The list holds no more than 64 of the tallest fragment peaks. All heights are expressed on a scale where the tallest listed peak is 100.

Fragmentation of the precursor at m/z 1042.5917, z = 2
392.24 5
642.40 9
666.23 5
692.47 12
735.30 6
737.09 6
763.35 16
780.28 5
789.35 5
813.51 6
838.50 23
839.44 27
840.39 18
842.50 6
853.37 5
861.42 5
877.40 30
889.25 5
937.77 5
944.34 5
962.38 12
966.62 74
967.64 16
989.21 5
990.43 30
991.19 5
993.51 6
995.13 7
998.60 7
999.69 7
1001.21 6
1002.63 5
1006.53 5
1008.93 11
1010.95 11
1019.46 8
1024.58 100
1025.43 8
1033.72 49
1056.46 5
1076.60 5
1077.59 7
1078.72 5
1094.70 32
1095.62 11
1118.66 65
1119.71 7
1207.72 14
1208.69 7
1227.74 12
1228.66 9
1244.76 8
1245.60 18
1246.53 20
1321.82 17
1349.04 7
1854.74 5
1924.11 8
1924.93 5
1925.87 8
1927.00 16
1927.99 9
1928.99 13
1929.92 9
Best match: [TMTpro]-SGENANIQPNIQLILR (90%)
Modifications: a TMTpro tag on the N-terminus
Elemental formula: C84[13C]7H155N25[15N]2O28
Theoretical neutral mass: 2083.1710 Da
Mass error: -1.1 ppm
Explained intensity: 48%
Bond coverage: 7 of 15
Species: Homo sapiens
Neutral mass: 2083.169 Da
Order taken from the database: G2-N4, P9-I11, Q12-R16
Fragment matches: 966.62 is y8+ | 1118.66 is b8+ | 1033.72 is prec-H2O++ | 1094.70 is y9+ | 877.40 is b6+ | 990.43 is b7+ | 1321.82 is y11+ | 763.35 is b5+ | 967.64 is y8+ iso1 | 1207.72 is y10+ | 692.47 is b4+ | 962.38 is a7+ | 1095.62 is y9+ iso1 | 642.40 is y5+ | 1119.71 is b8+ iso1 | 1208.69 is y10+ iso1 | 1077.59 is y9-NH3+ | 735.30 is a5+ | 1078.72 is y9-NH3+ iso1 | 1076.60 is y9-H2O+ | 392.24 is b1+

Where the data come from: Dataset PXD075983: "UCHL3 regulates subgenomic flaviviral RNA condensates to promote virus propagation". The sample was sourced from Homo sapiens. Conditions of this sample: strain: HEK293; material: streptavidin pulldown of cell lysate; extract: biotinylated proteins (BASU proximity labelling, streptavidin enrichment); mixed conditions: ZIKV sfRNA-BoxB or control RNA motif, Zika virus or mock infection. Enzyme used for proteolysis: trypsin. Peptides were fragmented with CID and the spectra were recorded on Q Exactive HF. Fragment masses are of low resolution, good to about 0.5 m/z.